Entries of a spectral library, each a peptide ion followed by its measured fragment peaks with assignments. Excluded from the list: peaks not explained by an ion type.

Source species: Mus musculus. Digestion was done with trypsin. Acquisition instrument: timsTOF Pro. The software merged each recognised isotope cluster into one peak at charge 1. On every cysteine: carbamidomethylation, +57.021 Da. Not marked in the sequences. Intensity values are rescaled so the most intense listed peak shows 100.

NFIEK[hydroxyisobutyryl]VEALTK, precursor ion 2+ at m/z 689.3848
262.119 <14> (b2)
361.244 <8> (y3)
375.201 <38> (b3)
432.284 <7> (y4)
502.287 <11> (y8^2)
504.244 <7> (b4)
561.325 <21> (y5)
660.394 <32> (y6)
680.374 <4> (parent-H2O^2)
701.345 <9> (b5-NH3)
718.373 <12> (b5)
817.445 <5> (b6)
874.524 <33> (y7)
946.473 <7> (b7)
1003.562 <100> (y8)
1098.647 <10> (y9-H2O)
1116.650 <77> (y9)
1263.715 <15> (y10)
1377.765 <58> (parent)
ID confidence: 90%